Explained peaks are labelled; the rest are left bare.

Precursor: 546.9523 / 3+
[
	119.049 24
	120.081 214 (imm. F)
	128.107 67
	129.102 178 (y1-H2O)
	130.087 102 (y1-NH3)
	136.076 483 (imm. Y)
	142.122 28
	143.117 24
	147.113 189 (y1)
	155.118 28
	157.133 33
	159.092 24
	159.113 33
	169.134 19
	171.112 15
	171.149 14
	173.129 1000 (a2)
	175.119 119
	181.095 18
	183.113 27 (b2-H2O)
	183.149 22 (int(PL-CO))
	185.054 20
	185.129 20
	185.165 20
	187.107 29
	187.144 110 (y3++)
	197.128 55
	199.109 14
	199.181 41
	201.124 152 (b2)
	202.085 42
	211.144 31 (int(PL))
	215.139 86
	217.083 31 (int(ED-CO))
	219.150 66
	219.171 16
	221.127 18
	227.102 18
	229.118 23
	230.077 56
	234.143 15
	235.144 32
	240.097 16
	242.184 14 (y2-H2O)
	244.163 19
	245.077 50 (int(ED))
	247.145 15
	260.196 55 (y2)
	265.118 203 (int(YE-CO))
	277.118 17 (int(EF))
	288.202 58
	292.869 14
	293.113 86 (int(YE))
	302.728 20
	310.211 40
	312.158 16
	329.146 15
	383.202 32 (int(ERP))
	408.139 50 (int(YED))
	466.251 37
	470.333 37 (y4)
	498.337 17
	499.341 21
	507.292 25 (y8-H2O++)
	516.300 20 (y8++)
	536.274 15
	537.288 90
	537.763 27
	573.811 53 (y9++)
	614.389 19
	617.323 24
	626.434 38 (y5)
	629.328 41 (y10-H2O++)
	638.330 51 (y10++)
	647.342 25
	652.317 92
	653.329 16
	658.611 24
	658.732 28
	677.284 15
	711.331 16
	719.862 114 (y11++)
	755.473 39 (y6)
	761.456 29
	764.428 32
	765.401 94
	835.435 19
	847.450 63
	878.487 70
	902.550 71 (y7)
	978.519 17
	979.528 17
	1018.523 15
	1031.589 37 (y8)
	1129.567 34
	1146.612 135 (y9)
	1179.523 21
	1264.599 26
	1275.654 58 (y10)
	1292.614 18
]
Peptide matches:
  TVYEDEFERPLLK, 0.99
Molecular formula: C75H115N17O24; Theoretical neutral mass: 1637.8301 Da; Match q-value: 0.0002; From protein: Cullin-3 (cul-3, Q17391); Position in protein: 197-209; Species: Caenorhabditis elegans; Neutral mass: 1637.835 Da; Stretches of unproven order: T1-V2

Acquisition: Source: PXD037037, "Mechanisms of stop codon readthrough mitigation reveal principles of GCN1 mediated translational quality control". Organisms in this study: Caenorhabditis elegans and Homo sapiens. For digestion, trypsin was used. Instrument used: Q Exactive HF. Fragmentation used: HCD.